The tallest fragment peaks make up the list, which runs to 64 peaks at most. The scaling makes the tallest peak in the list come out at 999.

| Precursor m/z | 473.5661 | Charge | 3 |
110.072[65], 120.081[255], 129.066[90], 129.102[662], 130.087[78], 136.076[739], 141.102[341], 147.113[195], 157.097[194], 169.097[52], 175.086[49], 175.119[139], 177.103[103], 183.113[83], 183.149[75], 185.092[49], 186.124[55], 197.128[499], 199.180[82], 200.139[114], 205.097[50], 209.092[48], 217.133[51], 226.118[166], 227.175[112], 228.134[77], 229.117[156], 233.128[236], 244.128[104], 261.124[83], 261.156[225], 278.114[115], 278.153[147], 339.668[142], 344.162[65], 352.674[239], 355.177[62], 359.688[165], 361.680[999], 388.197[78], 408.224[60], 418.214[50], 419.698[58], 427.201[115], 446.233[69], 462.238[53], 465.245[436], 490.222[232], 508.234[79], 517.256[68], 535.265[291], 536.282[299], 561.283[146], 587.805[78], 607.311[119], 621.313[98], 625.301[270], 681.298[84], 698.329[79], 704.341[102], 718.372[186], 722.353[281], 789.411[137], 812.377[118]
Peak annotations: y1 +K (147.113), y2 +N (261.156), y3 +F (408.224), y4 +G (465.245), y4++ (233.128), y5 +A (536.282), b3 +K[Carbamidomethyl]WY (535.265), b4 +Y (698.329), b5 +N (812.377), y1-H2O (129.102), y1-NH3 (130.087), y2-NH3 (244.128), y7-NH3 (704.341), y7-NH3++ (352.674), b2-NH3 (355.177), b3-H2O (517.256), b4-NH3 (681.298), F immonium (120.081), Y immonium (136.076)
Proposed sequence: K[Carbamidomethyl]WYYNAAGFNK
Estimated confidence: 0.60
Competing matches: [Carbamidomethyl]-KWYYNAAGFNK 0.30
The site of the modification is ambiguous.
From protein: Cytochrome b-c1 complex subunit 7 (Uqcrb, Q9D855) | Position in protein: 19-29

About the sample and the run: This one is from Mus musculus. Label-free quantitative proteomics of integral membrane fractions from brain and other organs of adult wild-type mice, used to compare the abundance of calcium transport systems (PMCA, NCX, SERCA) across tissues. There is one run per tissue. The sample: genotype: wild type; material: heart; extract: integral membrane fraction (carbonate-extracted); time: adult. Peptides were produced with trypsin as the protease.